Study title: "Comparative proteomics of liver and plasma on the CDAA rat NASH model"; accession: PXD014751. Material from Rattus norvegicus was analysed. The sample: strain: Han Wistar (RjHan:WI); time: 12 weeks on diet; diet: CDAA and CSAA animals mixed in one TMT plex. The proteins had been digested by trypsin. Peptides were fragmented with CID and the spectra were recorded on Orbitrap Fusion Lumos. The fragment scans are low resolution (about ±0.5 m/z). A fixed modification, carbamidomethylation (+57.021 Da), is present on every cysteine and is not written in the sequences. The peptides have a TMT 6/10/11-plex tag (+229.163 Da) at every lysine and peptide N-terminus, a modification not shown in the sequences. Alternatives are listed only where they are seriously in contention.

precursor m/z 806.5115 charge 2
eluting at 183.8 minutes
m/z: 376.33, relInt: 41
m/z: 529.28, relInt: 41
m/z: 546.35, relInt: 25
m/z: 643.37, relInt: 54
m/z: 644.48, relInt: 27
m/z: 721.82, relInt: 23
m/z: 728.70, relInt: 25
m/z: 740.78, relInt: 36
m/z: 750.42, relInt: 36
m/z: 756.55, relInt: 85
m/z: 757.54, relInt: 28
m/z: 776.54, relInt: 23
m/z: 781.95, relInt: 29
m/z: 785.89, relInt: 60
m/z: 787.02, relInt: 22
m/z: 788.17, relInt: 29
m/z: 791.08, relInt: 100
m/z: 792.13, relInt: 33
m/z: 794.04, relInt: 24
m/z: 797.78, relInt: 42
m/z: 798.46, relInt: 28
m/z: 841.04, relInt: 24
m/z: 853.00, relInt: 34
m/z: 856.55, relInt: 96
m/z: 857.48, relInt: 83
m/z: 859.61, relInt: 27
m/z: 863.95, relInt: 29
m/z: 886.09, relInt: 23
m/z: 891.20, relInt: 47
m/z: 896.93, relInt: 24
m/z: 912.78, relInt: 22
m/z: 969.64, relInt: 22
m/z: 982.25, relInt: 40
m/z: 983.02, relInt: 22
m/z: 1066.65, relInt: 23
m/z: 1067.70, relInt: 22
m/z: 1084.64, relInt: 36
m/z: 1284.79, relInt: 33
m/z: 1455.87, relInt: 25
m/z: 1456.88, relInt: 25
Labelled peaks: 376.33 is y1 | 529.28 is b3 | 546.35 is y3 | 643.37 is b4 | 644.48 is b4 isotope | 756.55 is b5 | 757.54 is b5 isotope | 797.78 is prec-H2O²⁺ | 798.46 is prec-NH3²⁺ | 856.55 is y6 | 969.64 is y7 | 1066.65 is b8
Possible identities:
1) VSLNLPNVGIK (0.99)
Mods: only the fixed ones
Elemental formula: C68[13C]8H132N16[15N]2O19
Theoretical neutral mass: 1611.0125 Da
Explained intensity: 35%
Cleavages seen: 5 of 10
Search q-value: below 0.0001